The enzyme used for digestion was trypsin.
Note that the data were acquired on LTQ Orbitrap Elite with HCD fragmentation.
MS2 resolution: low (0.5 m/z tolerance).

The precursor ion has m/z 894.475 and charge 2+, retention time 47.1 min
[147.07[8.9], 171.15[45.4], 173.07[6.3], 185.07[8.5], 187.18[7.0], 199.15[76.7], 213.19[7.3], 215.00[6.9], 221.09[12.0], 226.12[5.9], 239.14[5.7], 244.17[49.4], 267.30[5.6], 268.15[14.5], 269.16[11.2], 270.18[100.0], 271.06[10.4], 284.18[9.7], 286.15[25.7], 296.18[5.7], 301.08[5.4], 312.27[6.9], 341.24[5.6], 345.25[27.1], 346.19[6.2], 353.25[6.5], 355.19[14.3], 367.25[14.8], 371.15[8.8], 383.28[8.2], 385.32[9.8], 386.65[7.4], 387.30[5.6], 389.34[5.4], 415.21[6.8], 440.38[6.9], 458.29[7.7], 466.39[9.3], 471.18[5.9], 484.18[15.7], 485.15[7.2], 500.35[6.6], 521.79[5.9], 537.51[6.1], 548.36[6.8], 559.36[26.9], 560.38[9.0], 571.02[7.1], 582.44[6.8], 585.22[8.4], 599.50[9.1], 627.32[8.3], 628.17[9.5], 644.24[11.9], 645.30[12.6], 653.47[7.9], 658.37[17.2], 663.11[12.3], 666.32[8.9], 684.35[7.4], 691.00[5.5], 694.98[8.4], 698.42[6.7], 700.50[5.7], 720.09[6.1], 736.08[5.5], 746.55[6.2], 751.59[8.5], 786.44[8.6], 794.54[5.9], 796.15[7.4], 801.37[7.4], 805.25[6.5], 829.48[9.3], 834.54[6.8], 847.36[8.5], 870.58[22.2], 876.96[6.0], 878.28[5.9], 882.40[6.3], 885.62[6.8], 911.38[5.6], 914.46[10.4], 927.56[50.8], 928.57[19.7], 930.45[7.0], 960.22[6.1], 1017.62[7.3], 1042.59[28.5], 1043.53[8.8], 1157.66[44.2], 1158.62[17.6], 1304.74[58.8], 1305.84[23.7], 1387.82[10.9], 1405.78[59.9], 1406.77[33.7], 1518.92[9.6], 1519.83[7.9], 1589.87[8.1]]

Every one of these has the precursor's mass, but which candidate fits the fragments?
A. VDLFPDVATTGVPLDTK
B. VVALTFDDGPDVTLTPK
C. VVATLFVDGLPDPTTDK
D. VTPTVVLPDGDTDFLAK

B.

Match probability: 0.99
Assignments: 270.18: b3, 199.15: b2, 1405.78: y13, 1304.74: y12, 927.56: y9, 244.17: y2, 171.15: a2, 1157.66: y11, 1406.77: y13 isotope, 1042.59: y10, 345.25: y3, 559.36: y5, 1305.84: y12 isotope, 870.58: y8, 928.57: y9 isotope, 1158.62: y11 isotope, 658.37: y6, 1518.92: y14, 466.39: b5-H2O, 560.38: y5 isotope, 147.07: y1, 1043.53: y10 isotope, 786.44: y15-H2O(2+), 383.28: b4, 1589.87: y15, 1519.83: y14 isotope, 458.29: y4, 440.38: y4-H2O, 885.62: precursor-H2O(2+), 746.55: b7, 521.79: y10(2+), 226.12: y2-H2O